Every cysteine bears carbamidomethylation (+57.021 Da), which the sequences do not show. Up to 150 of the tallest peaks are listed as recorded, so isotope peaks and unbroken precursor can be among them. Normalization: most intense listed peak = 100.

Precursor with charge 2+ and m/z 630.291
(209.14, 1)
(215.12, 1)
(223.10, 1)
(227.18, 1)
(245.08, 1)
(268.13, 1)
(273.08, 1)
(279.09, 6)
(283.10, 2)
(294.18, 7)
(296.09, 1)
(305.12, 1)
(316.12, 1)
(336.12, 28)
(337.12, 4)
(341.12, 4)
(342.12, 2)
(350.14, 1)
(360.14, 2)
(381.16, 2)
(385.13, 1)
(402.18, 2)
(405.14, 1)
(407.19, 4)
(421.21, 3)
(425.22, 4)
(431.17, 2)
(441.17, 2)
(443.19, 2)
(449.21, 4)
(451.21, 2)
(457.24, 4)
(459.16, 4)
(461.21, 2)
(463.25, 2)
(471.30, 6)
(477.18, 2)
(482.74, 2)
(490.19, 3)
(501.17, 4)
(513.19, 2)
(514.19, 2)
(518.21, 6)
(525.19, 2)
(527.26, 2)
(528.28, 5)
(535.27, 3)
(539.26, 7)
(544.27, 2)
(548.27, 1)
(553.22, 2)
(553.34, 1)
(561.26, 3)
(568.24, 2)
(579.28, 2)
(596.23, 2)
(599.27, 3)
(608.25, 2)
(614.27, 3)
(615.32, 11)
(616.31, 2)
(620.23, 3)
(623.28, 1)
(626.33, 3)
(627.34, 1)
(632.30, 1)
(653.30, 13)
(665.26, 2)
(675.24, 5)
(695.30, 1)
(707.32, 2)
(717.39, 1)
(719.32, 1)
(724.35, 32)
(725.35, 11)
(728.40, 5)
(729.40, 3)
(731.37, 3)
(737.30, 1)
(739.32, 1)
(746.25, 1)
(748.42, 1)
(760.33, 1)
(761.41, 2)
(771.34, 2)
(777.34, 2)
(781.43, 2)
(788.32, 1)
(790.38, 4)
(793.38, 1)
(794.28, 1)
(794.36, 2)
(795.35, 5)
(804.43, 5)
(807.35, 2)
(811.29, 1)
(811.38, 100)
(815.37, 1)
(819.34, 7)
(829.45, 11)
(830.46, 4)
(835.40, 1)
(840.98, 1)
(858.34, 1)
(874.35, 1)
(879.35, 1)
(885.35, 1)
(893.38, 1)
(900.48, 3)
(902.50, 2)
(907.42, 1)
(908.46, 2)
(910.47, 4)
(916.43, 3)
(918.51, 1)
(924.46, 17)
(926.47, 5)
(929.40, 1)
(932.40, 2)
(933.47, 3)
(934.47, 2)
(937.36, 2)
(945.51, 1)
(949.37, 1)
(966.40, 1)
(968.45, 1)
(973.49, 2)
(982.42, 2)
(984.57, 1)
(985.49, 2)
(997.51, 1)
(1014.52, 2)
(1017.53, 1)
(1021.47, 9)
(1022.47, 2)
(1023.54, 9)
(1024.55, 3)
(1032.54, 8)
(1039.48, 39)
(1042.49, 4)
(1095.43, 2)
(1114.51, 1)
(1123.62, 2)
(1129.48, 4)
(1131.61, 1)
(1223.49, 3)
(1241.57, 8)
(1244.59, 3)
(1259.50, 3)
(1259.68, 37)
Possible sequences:
- GYDLSANNMFK	very high, 99%
PTMs: none
Cleavages seen: 8 of 10
Protein: Iron complex outermembrane recepter protein (SAMN05444388_10520, A0A1M5NI94)
Taxon: Flavobacterium johnsoniae
Stretches of unproven order: G1-Y2, F10-K11
Identified fragments:
- y7, 811.38
- y9, 1039.48
- y6, 724.35
- b3, 336.12
- y8, 924.46
- y5, 653.30
- y6 13C, 725.35
- y9-H2O, 1021.47
- y2, 294.18
- y4, 539.26
- internal-YD, 279.09
- y3, 425.22
- b3 13C, 337.12
- b4, 449.21
- y6-NH3, 707.32
- y9-H2O 13C, 1022.47
- y7-NH3, 794.36
- internal-ANNM, 431.17
- b10-H2O, 1095.43
- b9-NH3, 949.37
- b9, 966.40
- y7-H2O, 793.38
- y8-NH3, 907.42

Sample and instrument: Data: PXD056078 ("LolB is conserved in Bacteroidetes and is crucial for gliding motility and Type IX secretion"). The origin of the sample is Flavobacterium johnsoniae. Enzyme used for proteolysis: trypsin. The instrument in this experiment was timsTOF Pro.